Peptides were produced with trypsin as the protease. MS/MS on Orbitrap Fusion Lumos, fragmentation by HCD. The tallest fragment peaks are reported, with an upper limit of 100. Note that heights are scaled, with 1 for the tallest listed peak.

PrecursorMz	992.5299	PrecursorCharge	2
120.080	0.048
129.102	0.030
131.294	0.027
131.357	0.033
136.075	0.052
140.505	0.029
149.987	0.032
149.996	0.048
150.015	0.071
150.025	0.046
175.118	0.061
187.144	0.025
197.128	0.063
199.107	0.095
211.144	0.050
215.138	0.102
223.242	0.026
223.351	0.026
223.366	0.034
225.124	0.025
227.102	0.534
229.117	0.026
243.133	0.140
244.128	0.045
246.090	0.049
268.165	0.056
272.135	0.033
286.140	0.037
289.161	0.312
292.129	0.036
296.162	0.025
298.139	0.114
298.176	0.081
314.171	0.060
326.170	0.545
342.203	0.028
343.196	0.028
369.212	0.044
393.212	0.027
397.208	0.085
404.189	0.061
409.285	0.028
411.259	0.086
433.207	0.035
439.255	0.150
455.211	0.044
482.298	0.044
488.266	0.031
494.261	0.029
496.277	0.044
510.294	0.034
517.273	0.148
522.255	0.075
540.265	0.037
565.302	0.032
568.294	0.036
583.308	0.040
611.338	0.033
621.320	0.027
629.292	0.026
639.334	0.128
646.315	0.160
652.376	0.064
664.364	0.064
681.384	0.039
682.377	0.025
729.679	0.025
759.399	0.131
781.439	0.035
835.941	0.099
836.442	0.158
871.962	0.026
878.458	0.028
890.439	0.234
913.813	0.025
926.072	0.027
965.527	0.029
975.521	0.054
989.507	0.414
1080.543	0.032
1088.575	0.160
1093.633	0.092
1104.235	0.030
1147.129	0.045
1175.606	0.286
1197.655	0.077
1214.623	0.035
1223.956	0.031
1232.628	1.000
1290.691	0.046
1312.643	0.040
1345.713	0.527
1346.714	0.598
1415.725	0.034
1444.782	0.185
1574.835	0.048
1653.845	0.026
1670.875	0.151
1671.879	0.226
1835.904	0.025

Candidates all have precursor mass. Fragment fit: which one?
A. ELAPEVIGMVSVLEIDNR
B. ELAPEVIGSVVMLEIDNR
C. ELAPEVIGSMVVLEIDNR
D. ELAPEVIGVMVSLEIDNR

B
A count of matched b and y ions gives 16 for A, 19 for B, 17 for C and 16 for D.

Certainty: fairly confident, 90%
Ion assignments:
175.12,y1
199.11,int PE-CO
215.14,a2
225.12,b2-H2O
227.10,int PE
229.12,int EV
243.13,b2
244.13,int GSV
272.14,y2-NH3
289.16,y2
296.16,b3-H2O
298.14,int APE
314.17,b3
326.17,int PEV
342.20,int EVI
343.20,int GSVV
393.21,b4-H2O
397.21,int APEV
404.19,y3
439.26,int PEVI
496.28,int PEVIG
517.27,y4
522.26,b5-H2O
540.27,b5
583.31,int PEVIGS
611.34,a6
621.32,b6-H2O
629.29,y5-NH3
639.33,b6
646.32,y5
759.40,y6
835.94,y15²⁺
836.44,y15²⁺ iso1
878.46,b9-H2O
890.44,y7
989.51,y8
1088.58,y9
1175.61,y10
1214.62,y11-H2O
1232.63,y11
1345.71,y12
1346.71,y12 iso1
1444.78,y13
1653.85,y15-NH3
1670.88,y15
1671.88,y15 iso1